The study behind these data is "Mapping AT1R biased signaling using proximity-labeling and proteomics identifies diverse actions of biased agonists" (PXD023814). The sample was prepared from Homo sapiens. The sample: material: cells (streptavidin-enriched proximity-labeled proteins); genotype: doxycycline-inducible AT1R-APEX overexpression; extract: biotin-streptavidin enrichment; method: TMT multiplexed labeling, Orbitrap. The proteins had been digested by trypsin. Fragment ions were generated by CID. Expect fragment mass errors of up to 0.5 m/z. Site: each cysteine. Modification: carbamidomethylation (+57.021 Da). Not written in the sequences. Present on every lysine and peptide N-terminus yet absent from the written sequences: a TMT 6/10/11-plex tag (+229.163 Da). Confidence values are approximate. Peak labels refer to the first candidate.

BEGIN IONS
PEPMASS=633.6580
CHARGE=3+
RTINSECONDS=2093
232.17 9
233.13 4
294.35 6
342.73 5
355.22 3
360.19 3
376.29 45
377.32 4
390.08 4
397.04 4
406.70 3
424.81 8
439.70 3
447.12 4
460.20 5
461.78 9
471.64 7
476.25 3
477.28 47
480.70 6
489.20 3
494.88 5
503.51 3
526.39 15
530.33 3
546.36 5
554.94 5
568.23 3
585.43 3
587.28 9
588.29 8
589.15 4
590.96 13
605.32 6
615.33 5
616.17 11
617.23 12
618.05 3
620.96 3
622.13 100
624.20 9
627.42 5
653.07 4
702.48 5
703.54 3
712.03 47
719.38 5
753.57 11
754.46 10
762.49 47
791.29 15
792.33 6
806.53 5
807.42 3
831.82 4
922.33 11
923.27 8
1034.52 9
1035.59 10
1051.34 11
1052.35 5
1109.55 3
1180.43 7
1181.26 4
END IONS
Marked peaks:
376.29,y1
377.32,y1 13C
424.81,y5 2+
460.20,y2-NH3
461.78,b6 2+
477.28,y2
489.20,y6 2+
526.39,b7 2+
554.94,y7 2+
587.28,b3 or y3-H2O
590.96,b8 2+
605.32,y3
616.17,a4
712.03,b10 2+
719.38,y4
753.57,b11-H2O 2+
762.49,b11 2+
791.29,b5
792.33,b5 13C
922.33,b6
923.27,b6 13C
1051.34,b7
1052.35,b7 13C
1180.43,b8
1181.26,b8 13C
Candidate: DIEGFMEENQTK
Confidence: secure, 99%
Also possible: n/a
PTMs: only the fixed ones
Molecular formula: C76[13C]8H133N17[15N]2O28S
Source protein: Microtubule-actin cross-linking factor 1, isoforms 1/2/3/4/5 (MACF1, Q9UPN3)
Species: Homo sapiens
Observed mass: 1897.952 Da
Residues whose order the peaks leave open: D1-F5